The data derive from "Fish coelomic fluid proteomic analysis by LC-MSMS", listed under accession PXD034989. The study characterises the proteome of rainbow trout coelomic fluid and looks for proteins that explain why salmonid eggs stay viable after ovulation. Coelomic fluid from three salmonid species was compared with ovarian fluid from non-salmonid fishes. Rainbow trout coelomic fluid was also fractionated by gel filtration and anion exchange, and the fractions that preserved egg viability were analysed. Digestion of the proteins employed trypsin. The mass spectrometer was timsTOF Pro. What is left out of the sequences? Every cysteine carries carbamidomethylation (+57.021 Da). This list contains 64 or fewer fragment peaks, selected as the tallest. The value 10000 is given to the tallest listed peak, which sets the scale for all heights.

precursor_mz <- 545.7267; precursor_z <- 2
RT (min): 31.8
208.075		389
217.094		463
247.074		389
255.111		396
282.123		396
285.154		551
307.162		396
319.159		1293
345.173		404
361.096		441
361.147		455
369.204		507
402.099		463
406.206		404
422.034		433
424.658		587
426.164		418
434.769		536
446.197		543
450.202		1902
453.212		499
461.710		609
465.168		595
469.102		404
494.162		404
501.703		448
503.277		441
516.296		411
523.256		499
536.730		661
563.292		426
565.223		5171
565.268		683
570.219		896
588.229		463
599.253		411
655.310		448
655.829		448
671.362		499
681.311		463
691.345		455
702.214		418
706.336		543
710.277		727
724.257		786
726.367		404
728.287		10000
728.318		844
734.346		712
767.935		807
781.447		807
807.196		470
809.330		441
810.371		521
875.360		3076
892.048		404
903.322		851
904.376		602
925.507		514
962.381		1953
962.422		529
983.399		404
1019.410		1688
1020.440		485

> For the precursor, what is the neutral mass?
The calculation (m/z − 1.00728) × 2 returns 1089.439 Da.

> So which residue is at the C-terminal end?
Lysine, written K.

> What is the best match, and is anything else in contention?
- AGSFYDMGDK [99%]

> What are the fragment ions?
m/z 319.159: y3
m/z 450.202: y4
m/z 565.223: y5
m/z 728.287: y6
m/z 875.360: y7
m/z 962.381: y8
m/z 1019.410: y9
m/z 710.277: y6-18
m/z 501.703: y9-17^2+
m/z 536.730: prec-18^2+
m/z 247.074: DM internal
m/z 426.164: FYD internal

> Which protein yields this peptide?
Fibrinogen-like protein 1 (A0A8C1TW25, Cyprinus carpio), residues 79 to 88; number of other genes with the same peptide: 5.

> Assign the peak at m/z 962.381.
It is y8 at m/z 962.381: the last 8 residues (SFYDMGDK), charge 1+.

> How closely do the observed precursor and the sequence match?
Expected m/z 545.7291; deviation -4.5 ppm.

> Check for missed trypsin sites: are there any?
Missed cleavages: none.